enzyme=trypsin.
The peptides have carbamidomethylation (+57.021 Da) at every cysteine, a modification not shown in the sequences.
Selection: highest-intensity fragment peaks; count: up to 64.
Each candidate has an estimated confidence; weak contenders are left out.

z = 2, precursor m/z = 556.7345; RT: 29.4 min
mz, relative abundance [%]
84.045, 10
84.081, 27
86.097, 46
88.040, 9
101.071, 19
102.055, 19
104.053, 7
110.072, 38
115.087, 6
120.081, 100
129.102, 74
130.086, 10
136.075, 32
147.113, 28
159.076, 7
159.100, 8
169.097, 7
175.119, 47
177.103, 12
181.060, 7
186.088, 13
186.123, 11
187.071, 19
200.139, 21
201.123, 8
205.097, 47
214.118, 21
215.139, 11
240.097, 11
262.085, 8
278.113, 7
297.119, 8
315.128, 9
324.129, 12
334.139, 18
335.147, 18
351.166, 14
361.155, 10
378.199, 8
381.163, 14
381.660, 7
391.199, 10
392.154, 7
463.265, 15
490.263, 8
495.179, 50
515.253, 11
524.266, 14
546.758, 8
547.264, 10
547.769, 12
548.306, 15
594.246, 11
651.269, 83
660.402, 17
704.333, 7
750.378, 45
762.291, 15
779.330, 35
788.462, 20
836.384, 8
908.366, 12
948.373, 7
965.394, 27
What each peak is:
120.081  imm(F)
651.269  y5
495.179  y3
205.097  b2
175.119  y1
779.330  y6
965.394  y8
102.055  imm(E)
101.071  imm(Q)
334.139  b3
335.147  y2
762.291  y6-NH3
177.103  a2
908.366  y7
594.246  y4
84.045  imm(E-H2O)
315.128  GEQ internal
297.119  GEQ-H2O internal
948.373  y8-NH3
381.660  y6-NH3++
Hits:
- FGEQGVCCR (almost certain)
Mods: only the fixed ones
Elemental formula: C44H69N15O15S2
Monoisotopic mass: 1111.4539 Da
Intensity explained: 44%
Bond coverage: 8 of 8
Observed mass: 1111.454 Da